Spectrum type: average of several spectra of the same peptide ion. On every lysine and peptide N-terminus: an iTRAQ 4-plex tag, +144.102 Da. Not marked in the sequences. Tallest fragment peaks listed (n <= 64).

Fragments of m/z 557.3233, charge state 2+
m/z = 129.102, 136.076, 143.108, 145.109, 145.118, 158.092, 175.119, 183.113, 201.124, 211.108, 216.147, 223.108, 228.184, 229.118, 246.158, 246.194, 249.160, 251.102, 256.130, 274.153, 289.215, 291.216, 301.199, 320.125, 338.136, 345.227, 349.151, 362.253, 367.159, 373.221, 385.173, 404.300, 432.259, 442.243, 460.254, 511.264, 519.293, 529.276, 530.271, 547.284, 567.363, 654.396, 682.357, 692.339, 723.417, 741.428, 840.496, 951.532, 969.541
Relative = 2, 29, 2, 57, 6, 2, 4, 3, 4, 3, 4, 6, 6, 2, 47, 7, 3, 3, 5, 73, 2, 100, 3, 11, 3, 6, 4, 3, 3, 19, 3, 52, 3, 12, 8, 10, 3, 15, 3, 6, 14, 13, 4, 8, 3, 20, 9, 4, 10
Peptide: EVSSYLK
Certainty: very strong, 99%
Competing matches: -
Mods: only the fixed ones | Formula: C45[13C]6H84N10[15N]2O15 | Calculated mass: 1112.6321 Da | Explained intensity: 84% | Order taken from the database: none
Fragment matches:
| m/z | ion |
|---|---|
| 136.076 | imm Y |
| 145.109 | cleaved tag |
| 223.108 | internal SY-CO |
| 246.158 | a1 |
| 251.102 | internal SY |
| 274.153 | b1 |
| 291.216 | y1 |
| 320.125 | internal SSY-H2O |
| 338.136 | internal SSY |
| 345.227 | a2 |
| 373.221 | b2 |
| 404.300 | y2 |
| 432.259 | a3 |
| 442.243 | b3-H2O |
| 460.254 | b3 |
| 519.293 | a4 |
| 529.276 | b4-H2O |
| 530.271 | b4-H2O 13C |
| 547.284 | b4 |
| 567.363 | y3 |
| 654.396 | y4 |
| 692.339 | b5-H2O |
| 723.417 | y5-H2O |
| 741.428 | y5 |
| 840.496 | y6 |

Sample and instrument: Sample origin: Arabidopsis thaliana. Fragment ions were generated by HCD.